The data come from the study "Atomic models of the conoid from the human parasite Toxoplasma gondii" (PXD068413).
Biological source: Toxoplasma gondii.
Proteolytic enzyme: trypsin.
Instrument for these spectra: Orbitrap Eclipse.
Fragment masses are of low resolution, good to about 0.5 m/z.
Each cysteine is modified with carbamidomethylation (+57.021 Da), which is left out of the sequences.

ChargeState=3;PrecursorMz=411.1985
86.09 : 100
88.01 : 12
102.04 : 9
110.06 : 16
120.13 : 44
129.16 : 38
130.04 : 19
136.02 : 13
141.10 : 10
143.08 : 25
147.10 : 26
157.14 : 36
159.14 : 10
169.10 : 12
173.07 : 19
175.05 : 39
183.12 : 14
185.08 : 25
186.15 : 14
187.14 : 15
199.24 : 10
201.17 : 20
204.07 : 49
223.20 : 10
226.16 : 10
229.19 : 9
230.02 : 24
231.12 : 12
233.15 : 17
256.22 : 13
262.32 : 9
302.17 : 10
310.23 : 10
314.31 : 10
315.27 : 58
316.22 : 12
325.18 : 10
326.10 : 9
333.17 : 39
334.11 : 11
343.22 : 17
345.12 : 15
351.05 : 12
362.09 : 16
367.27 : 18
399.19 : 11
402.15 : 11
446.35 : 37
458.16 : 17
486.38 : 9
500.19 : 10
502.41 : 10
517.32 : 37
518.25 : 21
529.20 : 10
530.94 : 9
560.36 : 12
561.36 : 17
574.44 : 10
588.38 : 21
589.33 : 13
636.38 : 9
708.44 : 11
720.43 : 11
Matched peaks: 147.10 (y1 +K) | 204.07 (y2 +G) | 333.17 (y3 +E) | 446.35 (y4 +I) | 517.32 (y5 +A) | 588.38 (y6 +A) | 173.07 (b2 +DG) | 230.02 (b3 +G) | 343.22 (b4 +I) | 458.16 (b5 +D) | 129.16 (y1-H2O) | 187.14 (y2-NH3) | 325.18 (b4-H2O) | 88.01 (a1) | 86.09 (Imm-L/I)
Top hit: DGGIDDAAAIEGK, probability 0.99
Elemental formula: C50H82N14O22
Monoisotopic mass: 1230.5728 Da
Error: +0.7 ppm
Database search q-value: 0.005
Protein: Myosin-A (O00934)
Residues: 374-386
Taxon: Toxoplasma gondii